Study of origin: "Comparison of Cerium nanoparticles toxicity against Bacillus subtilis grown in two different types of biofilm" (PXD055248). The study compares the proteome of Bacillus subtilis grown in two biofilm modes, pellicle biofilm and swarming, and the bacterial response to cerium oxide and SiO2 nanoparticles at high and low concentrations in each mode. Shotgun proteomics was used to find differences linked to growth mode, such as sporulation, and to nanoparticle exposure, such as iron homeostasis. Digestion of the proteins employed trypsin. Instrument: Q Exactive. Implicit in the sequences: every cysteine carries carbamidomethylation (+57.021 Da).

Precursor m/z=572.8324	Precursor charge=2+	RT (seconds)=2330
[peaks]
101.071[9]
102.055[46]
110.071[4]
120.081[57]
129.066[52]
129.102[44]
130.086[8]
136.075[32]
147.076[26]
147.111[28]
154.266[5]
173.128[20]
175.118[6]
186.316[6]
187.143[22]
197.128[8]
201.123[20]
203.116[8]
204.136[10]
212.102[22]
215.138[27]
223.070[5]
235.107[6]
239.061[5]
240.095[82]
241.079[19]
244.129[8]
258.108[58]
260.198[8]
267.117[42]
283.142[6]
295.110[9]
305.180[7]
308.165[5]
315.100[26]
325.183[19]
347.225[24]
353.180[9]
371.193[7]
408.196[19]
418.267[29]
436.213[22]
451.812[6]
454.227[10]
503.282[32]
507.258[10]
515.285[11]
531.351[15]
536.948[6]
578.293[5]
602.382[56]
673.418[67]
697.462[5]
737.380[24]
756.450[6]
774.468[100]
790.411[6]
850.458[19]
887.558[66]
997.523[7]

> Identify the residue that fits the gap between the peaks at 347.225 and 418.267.
Difference 71.042, in line with alanine (A) (residue mass 71.037).

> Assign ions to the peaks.
y1 = 147.111, y2 = 260.198, y3 = 347.225, y4 = 418.267, y5 = 531.351, y6 = 602.382, y7 = 673.418, y8 = 774.468, y9 = 887.558, b2 = 258.108, b3 = 371.193, y1-H2O = 129.102, y1-NH3 = 130.086, y8-H2O = 756.450, b2-H2O = 240.095, b2-NH3 = 241.079, b3-H2O = 353.180, b4-H2O = 454.227, a1 = 102.055, internal-SL-CO = 173.128, internal-LT-CO = 187.143, internal-LT-H2O = 197.128, internal-SL = 201.123, internal-LT = 215.138, internal-TAA = 244.129, imm Q = 101.071

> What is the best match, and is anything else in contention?
EQLTAAIASLK 0.99

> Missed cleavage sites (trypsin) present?
Zero missed sites.